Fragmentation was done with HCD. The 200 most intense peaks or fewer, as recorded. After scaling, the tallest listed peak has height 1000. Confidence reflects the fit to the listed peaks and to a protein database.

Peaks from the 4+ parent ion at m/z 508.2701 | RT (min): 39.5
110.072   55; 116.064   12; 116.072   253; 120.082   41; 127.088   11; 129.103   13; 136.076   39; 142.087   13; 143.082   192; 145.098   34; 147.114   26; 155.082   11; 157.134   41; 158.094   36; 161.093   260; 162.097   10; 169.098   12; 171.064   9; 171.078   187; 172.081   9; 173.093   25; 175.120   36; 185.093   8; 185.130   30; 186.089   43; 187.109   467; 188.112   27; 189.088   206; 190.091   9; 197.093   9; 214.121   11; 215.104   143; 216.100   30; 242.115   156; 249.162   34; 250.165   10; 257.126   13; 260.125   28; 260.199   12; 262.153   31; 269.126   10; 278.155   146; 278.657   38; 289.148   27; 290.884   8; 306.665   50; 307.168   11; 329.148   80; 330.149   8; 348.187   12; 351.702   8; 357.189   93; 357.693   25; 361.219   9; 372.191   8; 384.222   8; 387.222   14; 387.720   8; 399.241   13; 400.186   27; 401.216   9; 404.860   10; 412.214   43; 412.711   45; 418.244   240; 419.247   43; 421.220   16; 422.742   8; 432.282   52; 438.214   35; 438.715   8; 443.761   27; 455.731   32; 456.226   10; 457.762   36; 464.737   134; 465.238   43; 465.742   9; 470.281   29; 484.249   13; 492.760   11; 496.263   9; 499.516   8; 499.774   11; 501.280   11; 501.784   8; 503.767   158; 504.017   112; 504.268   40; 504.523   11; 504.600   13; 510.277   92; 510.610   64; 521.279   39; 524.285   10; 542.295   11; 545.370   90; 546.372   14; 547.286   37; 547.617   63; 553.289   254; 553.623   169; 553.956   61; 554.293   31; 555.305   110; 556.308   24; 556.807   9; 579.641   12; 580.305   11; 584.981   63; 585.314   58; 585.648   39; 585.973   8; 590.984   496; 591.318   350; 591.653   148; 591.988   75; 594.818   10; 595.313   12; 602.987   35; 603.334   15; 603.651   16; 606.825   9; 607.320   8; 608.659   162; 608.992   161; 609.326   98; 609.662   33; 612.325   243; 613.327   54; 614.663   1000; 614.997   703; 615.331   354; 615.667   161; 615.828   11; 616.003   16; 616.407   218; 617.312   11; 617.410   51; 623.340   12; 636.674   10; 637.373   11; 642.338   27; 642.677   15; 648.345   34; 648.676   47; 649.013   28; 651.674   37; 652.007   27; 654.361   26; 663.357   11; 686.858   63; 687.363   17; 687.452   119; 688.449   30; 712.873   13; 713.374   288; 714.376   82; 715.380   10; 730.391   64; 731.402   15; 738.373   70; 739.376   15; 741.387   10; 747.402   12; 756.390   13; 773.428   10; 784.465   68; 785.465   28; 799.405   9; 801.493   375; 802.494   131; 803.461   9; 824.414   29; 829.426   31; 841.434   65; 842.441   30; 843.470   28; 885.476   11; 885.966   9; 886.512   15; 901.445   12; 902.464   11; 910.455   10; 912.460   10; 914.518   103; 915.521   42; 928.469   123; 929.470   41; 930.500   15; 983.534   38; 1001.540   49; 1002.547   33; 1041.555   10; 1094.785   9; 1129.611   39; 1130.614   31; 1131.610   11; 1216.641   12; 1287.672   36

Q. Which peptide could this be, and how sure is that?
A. {"STALERPSFLSQTGHGVSR": 0.99}

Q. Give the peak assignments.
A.
  175.120 y(1)
  262.153 y(2)
  361.219 y(3)
  418.244 y(4)
  555.305 y(5)
  278.155 y(5)++
  612.325 y(6)
  306.665 y(6)++
  713.374 y(7)
  357.189 y(7)++
  841.434 y(8)
  421.220 y(8)++
  928.469 y(9)
  464.737 y(9)++
  1041.555 y(10)
  521.279 y(10)++
  594.818 y(11)++
  686.858 y(13)++
  510.277 y(14)+++
  829.426 y(15)++
  553.289 y(15)+++
  885.966 y(16)++
  590.984 y(16)+++
  614.663 y(17)+++
  648.345 y(18)+++
  189.088 b(2)
  260.125 b(3)
  595.313 b(11)++
  158.094 y(1)-NH3
  401.216 y(4)-NH3
  348.187 y(7)-H2O++
  824.414 y(8)-NH3
  412.214 y(8)-H2O++
  412.711 y(8)-NH3++
  910.455 y(9)-H2O
  455.731 y(9)-H2O++
  456.226 y(9)-NH3++
  756.390 y(14)-NH3++
  171.078 b(2)-H2O
  242.115 b(3)-H2O
  484.249 b(5)-H2O
  161.093 a(2)
  503.767 p-H2O++++
  504.017 p-NH3++++
  145.098 int. TA-CO
  155.082 int. TA-H2O
  157.134 int. AL-CO
  169.098 int. VS-H2O
  173.093 int. TA
  185.093 int. PS
  185.130 int. AL
  187.109 int. VS
  216.100 int. SQ
  399.241 int. LER
  110.072 Imm-H
  120.082 Imm-F
  162.097 a(2) iso1
  172.081 b(2)-H2O iso1
  188.112 int. VS iso1
  190.091 b(2) iso1
  278.657 y(5)++ iso1
  307.168 y(6)++ iso1
  357.693 y(7)++ iso1
  419.247 y(4) iso1
  465.238 y(9)++ iso1
  465.742 y(9)++ iso2
  504.268 p-NH3++++ iso1
  504.523 p-NH3++++ iso2
  510.610 y(14)+++ iso1
  553.623 y(15)+++ iso1
  553.956 y(15)+++ iso2
  554.293 y(15)+++ iso3
  556.308 y(5) iso1
  591.318 y(16)+++ iso1
  591.653 y(16)+++ iso2
  591.988 y(16)+++ iso3
  613.327 y(6) iso1
  614.997 y(17)+++ iso1
  615.331 y(17)+++ iso2
  615.667 y(17)+++ iso3
  648.676 y(18)+++ iso1
  649.013 y(18)+++ iso2
  687.363 y(13)++ iso1
  714.376 y(7) iso1
  715.380 y(7) iso2
  842.441 y(8) iso1
  929.470 y(9) iso1

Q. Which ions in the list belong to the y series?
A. y1, y2, y3, y4, y5, y6, y7, y8, y9, y10, y11, y13, y14, y15, y16, y17 and y18.

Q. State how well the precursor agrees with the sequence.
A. The deviation from the calculated m/z of 508.2658 is +8.5 ppm.

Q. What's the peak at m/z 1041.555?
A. The signal at m/z 1041.555 corresponds to y(10), namely the last 10 residues (LSQTGHGVSR), charge 1+.

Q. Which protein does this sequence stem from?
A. F-BAR domain only protein 1 (FCHO1, O14526), residues 595 to 613.